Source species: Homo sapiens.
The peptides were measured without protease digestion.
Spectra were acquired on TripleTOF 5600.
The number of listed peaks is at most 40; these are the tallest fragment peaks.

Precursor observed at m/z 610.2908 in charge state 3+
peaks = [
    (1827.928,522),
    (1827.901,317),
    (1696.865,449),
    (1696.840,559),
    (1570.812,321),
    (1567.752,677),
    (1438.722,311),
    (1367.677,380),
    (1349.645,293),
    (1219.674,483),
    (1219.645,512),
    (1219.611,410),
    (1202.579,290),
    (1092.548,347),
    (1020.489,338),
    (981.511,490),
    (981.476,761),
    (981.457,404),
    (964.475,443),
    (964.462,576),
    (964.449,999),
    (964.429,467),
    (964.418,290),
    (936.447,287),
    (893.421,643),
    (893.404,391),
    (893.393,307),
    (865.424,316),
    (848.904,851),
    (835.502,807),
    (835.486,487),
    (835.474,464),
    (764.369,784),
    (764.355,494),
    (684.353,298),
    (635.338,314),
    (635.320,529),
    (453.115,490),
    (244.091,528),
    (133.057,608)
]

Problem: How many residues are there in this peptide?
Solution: 15 residues long.

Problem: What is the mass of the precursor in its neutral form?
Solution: Neutral mass = 3 × (m/z − 1.00728) = 1827.851 Da.

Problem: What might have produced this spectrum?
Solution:
* RDVTYEEAKQFAEEN [very strong, 99%]

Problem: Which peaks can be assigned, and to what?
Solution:
133.057 y1
865.424 y7
936.447 y8
635.320 b5
764.355 b6
893.404 b7
964.429 b8
1092.548 b9
1367.677 b11
684.353 b11++
1438.722 b12
1567.752 b13
1696.840 b14
848.904 b14++
244.091 y2-H2O
1202.579 b10-H2O
1349.645 b11-H2O

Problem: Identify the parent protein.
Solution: Ras-related protein Rab-14 (RAB14, P61106), residues 132 to 146.